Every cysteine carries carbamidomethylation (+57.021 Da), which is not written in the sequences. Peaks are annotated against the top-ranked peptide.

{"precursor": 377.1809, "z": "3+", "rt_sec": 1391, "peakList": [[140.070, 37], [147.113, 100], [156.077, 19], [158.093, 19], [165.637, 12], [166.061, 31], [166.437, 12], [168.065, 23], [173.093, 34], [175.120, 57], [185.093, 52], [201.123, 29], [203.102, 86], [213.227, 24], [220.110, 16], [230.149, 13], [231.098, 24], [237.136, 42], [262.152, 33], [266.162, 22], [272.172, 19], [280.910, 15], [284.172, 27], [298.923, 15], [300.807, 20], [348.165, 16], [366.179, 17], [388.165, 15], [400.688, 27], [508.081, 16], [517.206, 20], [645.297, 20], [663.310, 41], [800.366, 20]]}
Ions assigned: 147.113 y(1) +K, 284.172 y(2) +H, 663.310 y(5) +ESY, 800.366 y(6) +H, 400.688 y(6)²⁺, 231.098 b(2) +TE, 266.162 y(2)-H2O, 645.297 y(5)-H2O, 203.102 a(2), 348.165 internal EVH-H2O, 366.179 internal EVH, 517.206 internal HESY
Peptide: TEVHESYHK
Conf.: 0.99
Elemental formula: C49H72N14O17
Monoisotopic mass: 1128.5200 Da
Error: +0.8 ppm
Intensity explained: 43%
Bonds covered: 5 of 8
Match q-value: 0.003
Source protein: Peroxisomal acyl-coenzyme A oxidase 1 (Acox1, P07872)
Location: 644-652
Taxon: Rattus norvegicus
Precursor neutral mass: 1128.521 Da

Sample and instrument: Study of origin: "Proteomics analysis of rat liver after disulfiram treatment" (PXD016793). Source organism: Rattus norvegicus. Sample details: strain: Sprague-Dawley; material: liver; treatment: none (standard diet alone); dose: 0 mg/kg body weight; medium: standard diet; time: 12 weeks. Protease for the digest: trypsin. The peptide ions were fragmented by HCD; the mass spectrometer was Q Exactive.